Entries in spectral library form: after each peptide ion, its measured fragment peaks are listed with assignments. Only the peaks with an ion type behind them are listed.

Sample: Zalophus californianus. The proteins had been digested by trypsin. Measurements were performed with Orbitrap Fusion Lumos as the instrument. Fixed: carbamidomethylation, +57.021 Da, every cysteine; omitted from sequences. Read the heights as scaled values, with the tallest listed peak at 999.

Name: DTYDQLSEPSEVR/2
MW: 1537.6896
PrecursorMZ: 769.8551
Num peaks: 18
136.0753 999 imm. Y
175.1186 249 y1
189.0869 165 a2
199.0709 84 b2-H2O
217.0816 177 b2
274.1873 225 y2
329.1831 134 internal-QLS
362.1347 127 b3-H2O
380.1482 73 b3
407.1563 115 internal-YDQ
495.1752 91 b4
587.3152 607 y5
716.3578 129 y6
803.3881 577 y7
916.4649 274 y8
1027.5109 67 y9-NH3
1044.5321 94 y9
1159.5541 105 y10
Chance of being right: 99%